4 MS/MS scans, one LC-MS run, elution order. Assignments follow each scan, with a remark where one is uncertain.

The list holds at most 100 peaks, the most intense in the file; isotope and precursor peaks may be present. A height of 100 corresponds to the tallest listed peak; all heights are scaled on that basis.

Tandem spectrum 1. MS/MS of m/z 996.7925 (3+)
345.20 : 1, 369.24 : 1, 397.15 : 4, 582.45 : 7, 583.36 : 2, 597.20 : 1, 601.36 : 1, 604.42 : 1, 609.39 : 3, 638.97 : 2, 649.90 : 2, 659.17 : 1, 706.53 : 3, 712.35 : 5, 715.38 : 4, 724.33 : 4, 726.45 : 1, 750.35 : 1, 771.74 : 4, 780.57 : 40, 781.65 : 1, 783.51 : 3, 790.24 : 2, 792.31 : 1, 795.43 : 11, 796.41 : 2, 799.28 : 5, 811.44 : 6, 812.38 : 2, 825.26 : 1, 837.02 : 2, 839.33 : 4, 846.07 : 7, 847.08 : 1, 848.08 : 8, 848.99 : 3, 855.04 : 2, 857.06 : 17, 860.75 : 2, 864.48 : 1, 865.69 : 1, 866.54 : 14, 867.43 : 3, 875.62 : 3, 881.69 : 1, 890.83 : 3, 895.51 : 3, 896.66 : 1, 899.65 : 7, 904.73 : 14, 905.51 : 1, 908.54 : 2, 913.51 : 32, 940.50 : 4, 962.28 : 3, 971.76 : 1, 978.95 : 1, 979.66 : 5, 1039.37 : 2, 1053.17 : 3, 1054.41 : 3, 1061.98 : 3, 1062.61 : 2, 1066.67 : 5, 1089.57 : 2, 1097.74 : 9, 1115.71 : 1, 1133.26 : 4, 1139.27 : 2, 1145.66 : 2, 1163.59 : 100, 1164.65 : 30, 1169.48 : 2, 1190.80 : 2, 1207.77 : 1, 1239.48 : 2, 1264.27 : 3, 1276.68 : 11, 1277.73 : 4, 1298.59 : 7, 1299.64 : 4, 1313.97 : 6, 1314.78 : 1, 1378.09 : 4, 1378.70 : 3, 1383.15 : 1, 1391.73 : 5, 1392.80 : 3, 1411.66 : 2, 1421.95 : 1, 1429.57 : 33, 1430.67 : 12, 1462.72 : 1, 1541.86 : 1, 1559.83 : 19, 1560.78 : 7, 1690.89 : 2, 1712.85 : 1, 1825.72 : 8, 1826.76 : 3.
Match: none found

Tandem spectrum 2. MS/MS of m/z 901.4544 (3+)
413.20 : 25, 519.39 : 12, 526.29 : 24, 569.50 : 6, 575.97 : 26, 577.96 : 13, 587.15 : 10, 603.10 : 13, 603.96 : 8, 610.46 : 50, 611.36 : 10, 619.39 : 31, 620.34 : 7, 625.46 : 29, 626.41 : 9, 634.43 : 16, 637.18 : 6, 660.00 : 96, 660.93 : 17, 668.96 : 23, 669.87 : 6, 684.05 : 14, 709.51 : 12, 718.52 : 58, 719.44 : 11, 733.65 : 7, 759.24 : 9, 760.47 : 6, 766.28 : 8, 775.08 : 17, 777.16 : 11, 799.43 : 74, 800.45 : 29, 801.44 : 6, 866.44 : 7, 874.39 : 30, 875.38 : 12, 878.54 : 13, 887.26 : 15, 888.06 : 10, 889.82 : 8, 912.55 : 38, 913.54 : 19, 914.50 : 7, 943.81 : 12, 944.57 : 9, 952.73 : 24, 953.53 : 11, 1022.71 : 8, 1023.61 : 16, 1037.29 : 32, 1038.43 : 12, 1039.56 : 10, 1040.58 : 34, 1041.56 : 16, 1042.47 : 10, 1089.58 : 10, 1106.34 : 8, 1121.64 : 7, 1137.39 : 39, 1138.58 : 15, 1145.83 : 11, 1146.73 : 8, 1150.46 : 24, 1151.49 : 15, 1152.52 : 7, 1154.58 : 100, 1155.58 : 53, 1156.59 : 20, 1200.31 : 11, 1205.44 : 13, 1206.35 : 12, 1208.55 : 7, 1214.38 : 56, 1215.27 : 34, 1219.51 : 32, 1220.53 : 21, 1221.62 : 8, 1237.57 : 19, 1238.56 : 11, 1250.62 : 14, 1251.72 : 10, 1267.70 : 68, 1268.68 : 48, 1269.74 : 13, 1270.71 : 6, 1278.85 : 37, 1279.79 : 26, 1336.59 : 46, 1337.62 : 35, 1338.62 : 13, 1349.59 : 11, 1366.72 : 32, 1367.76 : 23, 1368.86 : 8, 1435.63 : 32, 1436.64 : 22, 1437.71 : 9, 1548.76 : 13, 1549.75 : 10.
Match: unknown

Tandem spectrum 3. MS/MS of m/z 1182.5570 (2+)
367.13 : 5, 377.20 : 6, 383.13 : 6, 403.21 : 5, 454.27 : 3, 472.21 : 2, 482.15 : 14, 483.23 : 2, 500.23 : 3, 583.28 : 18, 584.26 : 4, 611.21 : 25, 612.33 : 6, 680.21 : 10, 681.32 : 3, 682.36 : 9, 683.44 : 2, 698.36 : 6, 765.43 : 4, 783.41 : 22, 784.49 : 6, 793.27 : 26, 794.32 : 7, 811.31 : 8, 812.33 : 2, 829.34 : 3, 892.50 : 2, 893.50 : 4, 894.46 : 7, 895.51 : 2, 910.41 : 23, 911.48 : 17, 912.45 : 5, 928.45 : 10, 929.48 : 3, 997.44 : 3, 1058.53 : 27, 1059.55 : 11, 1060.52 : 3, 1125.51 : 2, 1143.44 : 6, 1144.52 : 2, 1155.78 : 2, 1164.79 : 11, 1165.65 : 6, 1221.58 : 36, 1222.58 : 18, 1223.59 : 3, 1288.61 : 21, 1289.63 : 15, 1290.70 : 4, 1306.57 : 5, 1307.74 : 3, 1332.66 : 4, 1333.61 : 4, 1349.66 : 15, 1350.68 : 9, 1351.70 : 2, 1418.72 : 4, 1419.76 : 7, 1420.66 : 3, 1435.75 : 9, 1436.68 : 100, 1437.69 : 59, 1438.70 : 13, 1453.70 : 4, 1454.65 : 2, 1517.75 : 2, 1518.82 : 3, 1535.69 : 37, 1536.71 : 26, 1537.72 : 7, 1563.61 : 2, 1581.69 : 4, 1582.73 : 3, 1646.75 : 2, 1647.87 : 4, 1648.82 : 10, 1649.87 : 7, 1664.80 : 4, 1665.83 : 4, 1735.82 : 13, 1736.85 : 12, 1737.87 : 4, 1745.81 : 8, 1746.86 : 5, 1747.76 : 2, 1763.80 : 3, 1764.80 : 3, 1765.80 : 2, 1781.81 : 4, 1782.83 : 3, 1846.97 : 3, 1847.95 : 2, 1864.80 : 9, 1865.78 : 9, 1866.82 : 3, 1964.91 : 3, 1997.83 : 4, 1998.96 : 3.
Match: E[+14.0157]PC[+57.0215]VESLVSQYFQTVTDYGK
Est. probability: 85%
Calculated monoisotopic mass: 2363.0991 Da
Share of listed intensity explained: 80%
Species: Homo sapiens
Order taken from the database: E1-V4, T16-D17, Y18-K20
Assignments:
367.13,y3+
383.13,b3-H2O+
472.21,a4+
482.15,y4+ or b4-H2O+
500.23,b4+
583.28,y5+
584.26,y5+ isotope
611.21,b5-H2O+
612.33,b5-H2O+ isotope
682.36,y6+
683.44,y6+ isotope
698.36,b6-H2O+
765.43,y7-H2O+
783.41,y7+
784.49,y7+ isotope
811.31,b7-H2O+
829.34,b7+
893.50,y8-H2O+
894.46,y8-NH3+
895.51,y8-NH3+ isotope
910.41,b8-H2O+
911.48,y8+
912.45,y8+ isotope
928.45,b8+
929.48,b8+ isotope
997.44,b9-H2O+
1058.53,y9+
1059.55,y9+ isotope
1125.51,b10-H2O+
1143.44,b10+
1144.52,b10+ isotope
1221.58,y10+
1222.58,y10+ isotope
1288.61,b11-H2O+
1289.63,b11-H2O+ isotope
1306.57,b11+
1307.74,b11+ isotope
1332.66,y11-NH3+
1333.61,y11-NH3+ isotope
1349.66,y11+
1350.68,y11+ isotope
1418.72,y12-H2O+
1435.75,b12-H2O+
1436.68,y12+
1437.69,y12+ isotope
1453.70,b12+
1454.65,b12+ isotope
1517.75,y13-H2O+
1535.69,y13+
1536.71,y13+ isotope
1581.69,b13+
1582.73,b13+ isotope
1648.82,y14+
1649.87,y14+ isotope
1664.80,b14-H2O+
1735.82,y15+
1736.85,y15+ isotope
1763.80,b15-H2O+
1781.81,b15+
1782.83,b15+ isotope
1846.97,y16-H2O+
1864.80,y16+ or b16-H2O+
1997.83,b17+
1998.96,b17+ isotope

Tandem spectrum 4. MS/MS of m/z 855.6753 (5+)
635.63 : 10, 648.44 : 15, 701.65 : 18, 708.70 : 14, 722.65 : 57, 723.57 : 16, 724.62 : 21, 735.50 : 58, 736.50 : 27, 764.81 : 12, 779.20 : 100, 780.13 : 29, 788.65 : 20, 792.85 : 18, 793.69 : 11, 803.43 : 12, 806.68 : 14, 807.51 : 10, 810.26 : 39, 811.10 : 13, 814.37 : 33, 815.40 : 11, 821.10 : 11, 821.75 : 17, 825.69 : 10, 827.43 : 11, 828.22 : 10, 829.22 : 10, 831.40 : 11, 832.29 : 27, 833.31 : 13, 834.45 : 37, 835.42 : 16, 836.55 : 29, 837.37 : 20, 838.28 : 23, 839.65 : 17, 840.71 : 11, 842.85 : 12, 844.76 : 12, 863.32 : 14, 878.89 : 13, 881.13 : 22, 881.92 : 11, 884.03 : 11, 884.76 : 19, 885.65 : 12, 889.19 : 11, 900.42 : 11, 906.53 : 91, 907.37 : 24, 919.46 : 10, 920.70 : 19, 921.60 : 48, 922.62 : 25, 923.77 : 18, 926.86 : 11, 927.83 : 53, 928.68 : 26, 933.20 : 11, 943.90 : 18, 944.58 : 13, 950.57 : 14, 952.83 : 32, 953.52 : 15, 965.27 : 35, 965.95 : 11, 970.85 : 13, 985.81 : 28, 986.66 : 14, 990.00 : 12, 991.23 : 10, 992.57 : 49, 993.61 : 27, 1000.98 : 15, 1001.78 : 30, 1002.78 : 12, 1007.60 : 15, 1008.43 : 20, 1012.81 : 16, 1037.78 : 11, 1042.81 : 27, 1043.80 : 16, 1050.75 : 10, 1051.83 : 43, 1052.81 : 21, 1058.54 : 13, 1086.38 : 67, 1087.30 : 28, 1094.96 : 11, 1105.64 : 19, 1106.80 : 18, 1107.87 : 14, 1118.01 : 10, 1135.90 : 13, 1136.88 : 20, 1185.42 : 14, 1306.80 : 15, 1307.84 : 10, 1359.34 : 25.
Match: unknown

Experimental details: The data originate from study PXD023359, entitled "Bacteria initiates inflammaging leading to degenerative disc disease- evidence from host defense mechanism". Organism(s): Homo sapiens. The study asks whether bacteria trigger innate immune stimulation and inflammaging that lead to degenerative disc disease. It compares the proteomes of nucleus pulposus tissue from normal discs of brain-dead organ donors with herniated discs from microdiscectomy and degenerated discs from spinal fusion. The sample: clinical group: degenerated disc. Enzymatic digestion was performed using trypsin. Instrument: LTQ Orbitrap Velos (fragmentation by CID). Fragments were measured at unit resolution, so match them within 0.5 m/z.